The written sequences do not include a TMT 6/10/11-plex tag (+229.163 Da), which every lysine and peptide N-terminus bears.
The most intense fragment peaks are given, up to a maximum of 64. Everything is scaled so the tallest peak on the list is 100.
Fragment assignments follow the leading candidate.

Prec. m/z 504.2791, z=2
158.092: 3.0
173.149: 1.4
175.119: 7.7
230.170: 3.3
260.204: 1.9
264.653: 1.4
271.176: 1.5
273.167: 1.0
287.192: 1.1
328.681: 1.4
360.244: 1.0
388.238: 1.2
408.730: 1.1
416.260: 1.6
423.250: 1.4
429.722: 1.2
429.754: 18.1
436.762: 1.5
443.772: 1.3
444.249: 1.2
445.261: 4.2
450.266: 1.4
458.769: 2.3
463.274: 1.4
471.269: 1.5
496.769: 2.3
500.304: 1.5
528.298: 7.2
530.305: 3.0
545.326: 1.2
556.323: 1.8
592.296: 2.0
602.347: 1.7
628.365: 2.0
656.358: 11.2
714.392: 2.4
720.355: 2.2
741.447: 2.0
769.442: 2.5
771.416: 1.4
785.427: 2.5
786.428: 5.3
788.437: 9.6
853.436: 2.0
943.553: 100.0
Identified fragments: 175.119 y1; 416.260 y3; 287.192 b1; 388.238 b2; 445.261 b3; 592.296 b4; 720.355 b5; 158.092 y1-NH3; 271.176 y2-NH3; 556.323 y5-CH4SO; 528.298 b4-CH4SO; 656.358 b5-CH4SO; 769.442 b6-CH4SO; 360.244 a2; 230.170 cleaved tag
Matches:
  GTGM[Oxidation]QIR | 0.90
Modifications: oxidation on M4
Formula: C38[13C]4H75N12[15N]O13S
Bonds covered: 6 of 6
Measured neutral mass: 1006.544 Da

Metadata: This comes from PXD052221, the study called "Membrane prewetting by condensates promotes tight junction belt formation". Source organism: Canis lupus familiaris. Experimental condition: strain: MDCK-II. Proteins were subjected to digestion with trypsin. These spectra were measured on Orbitrap Fusion Lumos.